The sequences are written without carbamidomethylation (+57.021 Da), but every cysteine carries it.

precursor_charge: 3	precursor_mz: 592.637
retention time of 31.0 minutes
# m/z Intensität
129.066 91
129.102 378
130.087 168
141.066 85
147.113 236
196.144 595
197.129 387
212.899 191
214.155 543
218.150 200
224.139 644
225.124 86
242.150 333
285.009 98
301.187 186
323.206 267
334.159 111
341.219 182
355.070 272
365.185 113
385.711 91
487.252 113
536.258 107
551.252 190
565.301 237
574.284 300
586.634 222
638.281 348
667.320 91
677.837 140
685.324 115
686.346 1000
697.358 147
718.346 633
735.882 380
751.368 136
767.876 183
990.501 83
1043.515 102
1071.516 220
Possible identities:
#1 QLVPQRDSTLSGEM[+15.9949]AK (very strong, 99%)
Chemical formula: C73H126N22O27S
Matched intensity: 75%
Backbone bonds with an ion: 8 of 15
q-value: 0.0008
Neutral mass: 1774.889 Da
Residues the ladder does not order: Q1-L2, P4-T9, G12-E13
Ions assigned: 129.10: y1-H2O, 130.09: y1-NH3, 147.11: y1, 197.13: VP internal, 214.16: a2, 218.15: y2, 224.14: b2-H2O, 225.12: b2-NH3, 242.15: b2, 301.19: y3-CH4SO, 323.21: b3-H2O, 341.22: b3, 365.19: y3, 487.25: y5-CH4SO, 551.25: y5, 574.28: y6-CH4SO, 586.63: parent-H2O+++, 638.28: y6, 685.32: PQRDST internal, 686.35: y13-CH4SO++, 697.36: b13-H2O++, 718.35: y13++, 735.88: y14-CH4SO++, 751.37: y7, 767.88: y14++

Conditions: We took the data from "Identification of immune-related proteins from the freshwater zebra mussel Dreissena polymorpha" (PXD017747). Organism(s): Dreissena polymorpha. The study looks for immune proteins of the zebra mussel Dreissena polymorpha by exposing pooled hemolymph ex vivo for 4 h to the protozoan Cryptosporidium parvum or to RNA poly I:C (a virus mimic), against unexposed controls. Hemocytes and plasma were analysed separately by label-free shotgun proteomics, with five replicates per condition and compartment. Proteins were subjected to digestion with trypsin. Instrument = Q Exactive HF.